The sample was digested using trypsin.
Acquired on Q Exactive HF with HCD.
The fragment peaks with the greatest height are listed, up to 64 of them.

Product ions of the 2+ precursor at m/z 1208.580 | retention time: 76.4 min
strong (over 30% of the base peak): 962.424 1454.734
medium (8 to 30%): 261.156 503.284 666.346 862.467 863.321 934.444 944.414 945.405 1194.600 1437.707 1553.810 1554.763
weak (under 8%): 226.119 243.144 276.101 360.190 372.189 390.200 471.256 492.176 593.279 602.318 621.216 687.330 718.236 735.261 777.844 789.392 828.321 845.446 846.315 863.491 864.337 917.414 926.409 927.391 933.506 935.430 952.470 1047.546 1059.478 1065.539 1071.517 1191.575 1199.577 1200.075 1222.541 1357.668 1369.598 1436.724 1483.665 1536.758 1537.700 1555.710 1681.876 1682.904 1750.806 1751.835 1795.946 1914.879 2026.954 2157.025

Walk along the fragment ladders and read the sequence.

Precursor m/z 1208.580 at 2+ works out to 2415.145 Da neutral mass.

Reading from the C-terminal end, the y series starts at water plus a proton (19.018):
y2 261.156: +242.138 = perhaps E + L/I, or K + N (order unknown)
y3 390.200: +129.044 = E
y4 503.284: +113.084 = L/I
y5 666.346: +163.062 = Y
y7 862.467: +196.121 = perhaps P + V (order unknown)
y8 933.506: +71.039 = A
y9 1047.546: +114.040 = N
y10 1194.600: +147.054 = F
y11 1357.668: +163.068 = Y
y12 1454.734: +97.066 = P
y13 1553.810: +99.076 = V
y15 1795.946: +242.136 = perhaps E + L/I, or K + N (order unknown)
Subtract the last y ion from the whole peptide (MH+): 620.21 = an unresolved gap

b ions read from the N-terminal end; the starting point is a proton (1.007):
b2 276.101: +275.094 = perhaps C(+71.04) + T, or M(+15.99) + Q (order unknown)
b4 492.176: +216.075 = perhaps D + T, or E + S (order unknown)
b5 621.216: +129.040 = E
b6 735.261: +114.045 = N
b8 962.424: +227.163 = perhaps K + V (order unknown)
b9 1059.478: +97.054 = P
b10 1222.541: +163.063 = Y
b11 1369.598: +147.057 = F
b 1750.806: +381.208 = an unresolved gap
b 2026.954: +276.148 = perhaps L/I + Y (order unknown)
Remainder from the last b ion to MH+ minus water: 371.19 = an unresolved gap

Joining the ladders at b 735.261 and y 1553.810: 128.09 = K

These singly charged ions give only part of the sequence: {275.094}{216.075}ENKVPYFNA{196.121}YLE{242.138}. L is written for L/I.

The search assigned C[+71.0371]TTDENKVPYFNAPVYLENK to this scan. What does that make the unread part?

275.094 Da is C[+71.0371]T, whose residues add up to 275.094.
216.075 Da is TD, whose residues add up to 216.075.
196.121 Da is PV, whose residues add up to 196.121.
242.138 Da is NK, whose residues add up to 242.138.
Calculated mass 2415.142 Da; observed 2415.145 Da.

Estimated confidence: 0.99
Matched peaks: {"y2-H2O": 243.144, "y2": 261.156, "b2": 276.101, "internal VPY": 360.190, "y3-H2O": 372.189, "y3": 390.200, "internal ENKV": 471.256, "b4": 492.176, "y4": 503.284, "internal PVYLE": 602.318, "b5": 621.216, "y5": 666.346, "b6-NH3": 718.236, "b6": 735.261, "b13^2": 777.844, "y7-NH3": 845.446, "y7": 862.467, "y8": 933.506, "b8-H2O": 944.414, "b8-NH3": 945.405, "b8": 962.424, "y9": 1047.546, "b9": 1059.478, "y10": 1194.600, "parent-H2O^2": 1199.577, "parent-NH3^2": 1200.075, "b10": 1222.541, "y11": 1357.668, "b11": 1369.598, "y12-H2O": 1436.724, "y12-NH3": 1437.707, "y12": 1454.734, "b12": 1483.665, "y13-NH3": 1536.758, "y13": 1553.810, "y14": 1681.876, "b15": 1750.806, "y15": 1795.946, "b17": 2026.954}